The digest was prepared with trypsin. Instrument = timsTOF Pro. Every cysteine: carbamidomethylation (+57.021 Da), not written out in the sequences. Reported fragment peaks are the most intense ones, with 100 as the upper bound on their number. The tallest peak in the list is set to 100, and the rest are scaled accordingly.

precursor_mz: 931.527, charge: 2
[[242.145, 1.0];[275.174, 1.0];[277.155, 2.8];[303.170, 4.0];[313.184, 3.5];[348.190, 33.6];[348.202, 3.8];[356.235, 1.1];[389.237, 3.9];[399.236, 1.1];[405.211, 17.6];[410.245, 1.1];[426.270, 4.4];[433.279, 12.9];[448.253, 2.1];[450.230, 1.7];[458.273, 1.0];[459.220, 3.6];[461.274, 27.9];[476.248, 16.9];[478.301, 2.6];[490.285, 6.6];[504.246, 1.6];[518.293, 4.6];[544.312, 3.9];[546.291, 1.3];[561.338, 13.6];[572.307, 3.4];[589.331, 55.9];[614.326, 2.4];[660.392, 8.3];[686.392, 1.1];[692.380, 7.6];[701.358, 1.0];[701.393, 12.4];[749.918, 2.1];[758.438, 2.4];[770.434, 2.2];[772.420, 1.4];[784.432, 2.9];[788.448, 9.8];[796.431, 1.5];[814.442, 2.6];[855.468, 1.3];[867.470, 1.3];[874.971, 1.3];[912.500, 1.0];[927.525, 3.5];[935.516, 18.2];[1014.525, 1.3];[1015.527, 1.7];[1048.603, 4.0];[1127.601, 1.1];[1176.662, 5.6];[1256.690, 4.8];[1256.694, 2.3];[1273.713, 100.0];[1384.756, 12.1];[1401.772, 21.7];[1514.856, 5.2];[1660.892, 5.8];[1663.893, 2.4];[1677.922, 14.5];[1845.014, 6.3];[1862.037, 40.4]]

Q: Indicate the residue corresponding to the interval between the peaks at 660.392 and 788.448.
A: A difference of 128.056 is observed; it matches glutamine (Q), residue mass 128.059.

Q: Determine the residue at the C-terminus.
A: Lysine, written K.

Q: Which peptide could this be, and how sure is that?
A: LAYLQPQLFQGLTELK (0.99)

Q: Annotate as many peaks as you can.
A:
  277.155 internal YL
  348.190 b3
  389.237 y3
  405.211 internal YLQ
  433.279 a4
  461.274 b4
  476.248 internal AYLQ
  490.285 y4
  561.338 a5
  572.307 b5-NH3
  589.331 b5
  614.326 internal PQLFQ
  660.392 y6
  686.392 b6
  692.380 y12-H2O^2+
  701.393 y12^2+
  770.434 y7-H2O
  788.448 y7
  796.431 b7-H2O
  814.442 b7
  874.971 y15^2+
  927.525 b8
  935.516 y8
  1048.603 y9
  1176.662 y10
  1256.690 y11-NH3
  1273.713 y11
  1384.756 y12-NH3
  1401.772 y12
  1514.856 y13
  1660.892 y14-NH3
  1677.922 y14
  1862.037 precursor